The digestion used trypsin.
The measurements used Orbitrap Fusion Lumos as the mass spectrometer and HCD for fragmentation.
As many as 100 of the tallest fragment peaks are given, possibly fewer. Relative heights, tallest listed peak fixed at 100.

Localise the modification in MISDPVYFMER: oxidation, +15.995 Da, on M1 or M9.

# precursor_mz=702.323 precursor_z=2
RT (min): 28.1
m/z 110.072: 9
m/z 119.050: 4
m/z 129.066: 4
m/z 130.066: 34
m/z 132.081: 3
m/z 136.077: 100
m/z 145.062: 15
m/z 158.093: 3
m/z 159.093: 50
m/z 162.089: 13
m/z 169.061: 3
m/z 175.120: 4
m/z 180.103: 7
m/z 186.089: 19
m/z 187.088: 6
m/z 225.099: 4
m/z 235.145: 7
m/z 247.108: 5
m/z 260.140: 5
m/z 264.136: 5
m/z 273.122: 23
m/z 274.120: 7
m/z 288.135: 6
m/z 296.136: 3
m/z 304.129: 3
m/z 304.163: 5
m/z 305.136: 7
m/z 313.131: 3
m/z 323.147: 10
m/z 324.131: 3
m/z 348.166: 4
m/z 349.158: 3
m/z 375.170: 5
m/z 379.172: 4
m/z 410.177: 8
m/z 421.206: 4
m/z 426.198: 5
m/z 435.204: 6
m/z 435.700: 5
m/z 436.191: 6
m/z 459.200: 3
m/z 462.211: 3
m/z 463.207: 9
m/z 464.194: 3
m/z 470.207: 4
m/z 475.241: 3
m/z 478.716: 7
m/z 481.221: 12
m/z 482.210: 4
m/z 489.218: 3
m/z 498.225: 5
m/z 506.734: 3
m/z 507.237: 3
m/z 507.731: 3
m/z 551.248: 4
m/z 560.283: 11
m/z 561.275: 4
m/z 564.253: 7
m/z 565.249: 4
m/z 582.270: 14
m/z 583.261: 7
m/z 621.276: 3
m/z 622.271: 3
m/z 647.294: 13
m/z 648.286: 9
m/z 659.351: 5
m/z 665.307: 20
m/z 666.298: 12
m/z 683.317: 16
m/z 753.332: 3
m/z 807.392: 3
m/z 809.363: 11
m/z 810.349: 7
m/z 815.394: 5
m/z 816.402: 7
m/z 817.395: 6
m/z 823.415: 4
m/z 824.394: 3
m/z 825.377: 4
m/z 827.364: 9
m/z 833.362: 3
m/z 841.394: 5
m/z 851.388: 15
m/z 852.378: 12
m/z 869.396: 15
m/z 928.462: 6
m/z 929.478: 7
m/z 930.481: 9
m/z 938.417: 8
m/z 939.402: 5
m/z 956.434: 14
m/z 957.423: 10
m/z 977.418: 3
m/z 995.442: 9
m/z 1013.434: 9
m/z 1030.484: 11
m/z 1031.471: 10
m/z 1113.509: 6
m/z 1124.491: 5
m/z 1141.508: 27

M[+15.9949]ISDPVYFMER, modified at M1. There is a fit between b3 at 348.166, y3 at 435.204 and y4 at 582.270 and M1, and none between b3 at 348.166, y3 at 435.204 and y4 at 582.270 and M9.

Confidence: 0.95
Identified fragments: 136.077 is immonium Y | 582.270 is y4 | 435.204 is y3 | 304.163 is y2 | 348.166 is b3 | 565.249 is y4-NH3 | 175.120 is y1 | 158.093 is y1-NH3